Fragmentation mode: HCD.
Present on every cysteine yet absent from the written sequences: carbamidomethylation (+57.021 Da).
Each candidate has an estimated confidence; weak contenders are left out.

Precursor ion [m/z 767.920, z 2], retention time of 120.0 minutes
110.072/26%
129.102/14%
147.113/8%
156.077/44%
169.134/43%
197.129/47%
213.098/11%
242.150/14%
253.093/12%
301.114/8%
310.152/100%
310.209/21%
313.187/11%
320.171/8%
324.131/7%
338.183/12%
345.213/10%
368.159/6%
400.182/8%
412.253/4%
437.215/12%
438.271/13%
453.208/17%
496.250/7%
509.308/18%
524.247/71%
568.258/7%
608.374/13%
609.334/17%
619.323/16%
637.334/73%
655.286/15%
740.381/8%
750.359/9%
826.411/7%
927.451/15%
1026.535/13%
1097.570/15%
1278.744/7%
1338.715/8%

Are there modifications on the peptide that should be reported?
No modification to report.

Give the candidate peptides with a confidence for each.
PVLQAVTSQTSLPGH - almost certain

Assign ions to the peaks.
110.07 immonium H
156.08 y1
169.13 a2
197.13 b2
213.10 y2
242.15 int(LQ)
310.15 y3
310.21 b3
313.19 int(LQA)
412.25 int(VLQA)
438.27 b4
509.31 b5
608.37 b6
826.41 y8
927.45 y9
1026.54 y10
1097.57 y11
1338.72 y13

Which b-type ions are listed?
b2, b3, b4, b5 and b6.

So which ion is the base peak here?
m/z 310.152: y3, the last 3 residues (PGH), charge 1+.

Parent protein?
tRNA (guanine-N(7)-)-methyltransferase (METTL1, Q9UBP6), residues 262 to 276.

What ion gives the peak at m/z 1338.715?
m/z 1338.715, ion y13, the last 13 residues (LQAVTSQTSLPGH), charge 1+.